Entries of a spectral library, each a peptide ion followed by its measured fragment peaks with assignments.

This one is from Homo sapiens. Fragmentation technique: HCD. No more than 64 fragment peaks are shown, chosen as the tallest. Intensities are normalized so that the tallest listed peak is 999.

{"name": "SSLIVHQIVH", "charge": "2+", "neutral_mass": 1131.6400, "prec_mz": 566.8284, "mz": [156.077, 270.144, 633.346, 478.277, 732.415, 288.155, 110.071, 577.346, 401.239, 878.506, 977.574, 765.425, 845.498, 800.403, 255.145, 479.271, 479.794, 423.252, 207.112, 365.192, 496.286, 591.360, 379.209, 235.107, 317.176, 368.229, 237.134, 266.124, 690.428, 373.245, 366.710, 175.071, 899.475, 136.076, 637.367, 199.180, 523.312, 713.372, 958.573, 361.199, 147.077, 129.102, 500.308, 227.175, 425.759, 803.507, 341.217, 450.283, 557.820, 654.390, 201.123, 704.447, 506.269, 369.215, 387.224, 615.334, 185.164, 242.150, 350.217, 129.066, 509.283, 609.374, 549.358, 120.081], "height": [999, 726, 617, 574, 522, 488, 382, 258, 224, 222, 219, 217, 209, 208, 188, 169, 168, 162, 156, 153, 150, 149, 147, 145, 134, 129, 124, 120, 114, 111, 110, 106, 104, 102, 94, 81, 72, 65, 65, 63, 63, 54, 52, 51, 50, 49, 48, 48, 41, 41, 41, 39, 37, 36, 33, 33, 32, 32, 31, 30, 28, 28, 23, 18], "annotation": ["y1", "b3-H2O", "y5", "y4-H2O", "y6", "b3", "H immonium", "", "b4", "b8", "b9", "b7", "y7", "", "y2", "", "y8(2+)", "y7(2+)", "", "internal VHQ", "y4", "", "internal HQI", "", "y5(2+)", "y3", "y2-H2O", "internal HQ", "", "a4", "y6(2+)", "b2", "", "", "b6", "internal LI-CO", "y9(2+)", "", "y8", "", "a2", "", "b5", "internal LI", "", "", "internal QIV", "", "parent-H2O(2+)", "", "internal SL", "", "", "", "", "", "", "internal QI", "y3-H2O", "", "", "a6", "", ""]}
Match confidence: firm, 99%

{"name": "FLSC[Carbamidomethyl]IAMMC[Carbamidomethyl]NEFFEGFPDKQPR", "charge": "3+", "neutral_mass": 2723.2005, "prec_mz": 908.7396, "mz": [740.405, 129.102, 233.165, 120.081, 1220.604, 944.495, 159.092, 248.070, 261.160, 1026.506, 1076.037, 1367.668, 1073.537, 528.324, 1052.456, 170.060, 1204.589, 311.106, 1141.070, 432.192, 175.119, 1016.941, 272.172, 1770.800, 887.473, 926.462, 1232.522, 361.154, 991.491, 951.417, 1196.089, 136.076, 1610.760, 204.114, 1901.829, 270.146, 230.081, 298.119, 1140.559, 695.359, 920.443, 315.146, 1260.110, 199.181, 694.862, 840.415, 246.127, 246.157, 400.230, 227.176, 303.179, 1132.060, 1496.705, 348.194, 535.164, 147.113, 1055.540, 345.160, 240.098, 244.093, 274.122, 990.978, 404.125, 1157.552], "height": [999, 988, 896, 872, 823, 755, 720, 603, 592, 591, 574, 549, 539, 530, 492, 468, 456, 405, 404, 354, 345, 336, 327, 325, 318, 317, 310, 308, 294, 293, 281, 280, 275, 265, 237, 225, 221, 219, 219, 215, 212, 209, 204, 203, 199, 195, 193, 190, 185, 180, 178, 174, 172, 172, 172, 171, 167, 164, 158, 158, 158, 156, 155, 154], "annotation": ["y6", "", "a2", "F immonium", "y10", "y8", "", "internal SC[Carbamidomethyl]", "b2", "", "", "y11", "y9", "y4", "y17(2+)", "", "", "", "", "internal SC[Carbamidomethyl]IA", "y1", "y16(2+)", "y2", "y14", "y7", "", "y20(2+)", "internal LSC[Carbamidomethyl]", "", "y15(2+)", "", "", "y13", "", "y15", "", "", "", "", "", "", "", "", "", "", "", "internal C[Carbamidomethyl]I-CO", "", "y3", "", "", "", "y12", "b3", "internal MC[Carbamidomethyl]NE", "", "", "internal C[Carbamidomethyl]IA", "", "internal NE", "internal C[Carbamidomethyl]I", "", "internal C[Carbamidomethyl]NE", ""]}
Match confidence: firm, 99%

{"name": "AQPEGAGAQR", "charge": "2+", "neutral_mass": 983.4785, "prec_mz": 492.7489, "mz": [785.391, 393.199, 559.296, 200.103, 183.077, 688.338, 227.103, 199.108, 431.237, 166.050, 384.194, 768.368, 175.119, 172.108, 502.277, 284.124, 896.416, 159.077, 767.382, 131.082, 155.082, 355.161, 698.322, 448.223, 826.383, 483.224], "height": [999, 745, 361, 281, 191, 132, 115, 85, 67, 55, 33, 31, 26, 24, 23, 21, 20, 19, 19, 17, 16, 15, 11, 11, 10, 10], "annotation": ["y8", "y8(2+)", "y6", "b2", "b2-NH3", "y7", "internal PE", "internal PE-CO", "y4", "", "y8-H2O(2+)", "y8-NH3", "y1", "a2", "y5", "internal PEG", "y9-NH3", "", "y8-H2O", "", "", "internal QPE", "", "y9-H2O(2+)", "", "b5"]}
Match confidence: firm, 99%

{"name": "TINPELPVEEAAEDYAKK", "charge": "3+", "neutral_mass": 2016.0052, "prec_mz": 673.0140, "mz": [187.145, 215.140, 227.104, 327.205, 412.294, 1349.666, 212.104, 341.148, 440.289, 340.189, 129.103, 233.151, 329.184, 454.232, 341.221, 824.421, 315.168, 895.459, 437.205, 227.177, 147.114, 324.121, 102.056, 1153.546, 541.336, 228.136, 428.252, 1024.501, 199.182, 169.134, 509.311, 101.072, 624.340, 753.384, 197.130, 446.264, 195.078, 299.210, 523.327, 655.426, 201.124, 199.109, 513.343, 214.120, 326.173, 275.210, 455.216, 395.267, 350.173, 143.119, 410.241, 262.141, 654.422, 426.237, 668.365, 300.157, 650.356, 184.109, 346.247, 142.124, 130.087, 186.125, 243.135, 970.520], "height": [999, 273, 214, 208, 174, 155, 154, 147, 141, 137, 101, 97, 81, 79, 70, 69, 61, 58, 49, 47, 46, 45, 44, 44, 41, 39, 39, 39, 38, 37, 37, 35, 34, 34, 32, 30, 30, 30, 30, 30, 30, 29, 27, 26, 26, 26, 25, 23, 22, 22, 22, 22, 22, 20, 19, 19, 18, 18, 17, 17, 17, 17, 16, 16], "annotation": ["a2", "b2", "internal PE", "", "", "y12", "internal NP", "internal NPE", "", "internal PEL", "y1-H2O", "", "b3", "internal INPE", "", "y7", "", "y8", "", "", "y1", "", "E immonium", "y10", "", "internal IN", "", "y9", "", "", "y4", "", "y5", "y6", "b2-H2O", "", "", "", "", "", "", "internal PE-CO", "", "", "internal PVE", "y2", "internal PVEE", "", "", "", "", "", "", "b4", "b6", "", "b6-H2O", "internal NP-CO", "y3", "", "y1-NH3", "", "internal EL", ""]}
Match confidence: firm, 99%

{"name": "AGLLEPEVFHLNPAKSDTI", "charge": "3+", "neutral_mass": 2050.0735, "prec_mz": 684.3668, "mz": [129.102, 242.150, 784.911, 628.828, 326.171, 731.394, 784.410, 1256.647, 227.103, 215.139, 840.427, 837.427, 1128.556, 941.505, 243.134, 671.372, 839.925, 676.364, 572.286, 199.181, 614.830, 371.192, 327.240, 610.298, 1056.537, 233.149, 585.313, 120.081, 668.840, 173.128, 905.974, 845.438, 355.234, 1015.467, 619.824, 1096.581, 1143.562, 928.435, 723.382, 849.434, 199.108, 1241.640, 1095.580, 775.908, 600.298, 1243.646, 175.119, 563.312, 338.134, 197.129, 958.525, 297.192, 1005.515, 1238.634, 1228.659, 905.476, 564.304, 828.421, 499.256, 1117.554, 527.798, 171.113, 227.176, 743.475], "height": [999, 912, 828, 419, 408, 386, 365, 354, 334, 281, 272, 253, 249, 235, 234, 211, 208, 208, 203, 190, 185, 185, 183, 178, 174, 174, 172, 169, 169, 168, 166, 164, 163, 158, 154, 151, 150, 147, 141, 137, 136, 135, 134, 123, 123, 122, 122, 118, 116, 115, 114, 111, 110, 109, 106, 105, 105, 104, 103, 103, 102, 100, 100, 99], "annotation": ["", "b3", "", "", "internal PEV", "y7", "y14(2+)", "", "", "y2-H2O", "y15-H2O(2+) 13C", "", "", "", "", "", "y15-H2O(2+)", "", "", "", "", "", "a4", "internal PEVFH", "", "y2", "", "F immonium", "", "", "y16(2+) 13C", "y8", "b4", "", "", "y10 13C", "", "", "internal PEVFHL", "", "", "", "y10", "", "internal PAKSDT", "", "", "", "", "", "y9", "internal PAK", "", "", "", "y16(2+)", "", "", "internal PAKSD", "", "", "", "", ""]}
Match confidence: firm, 99%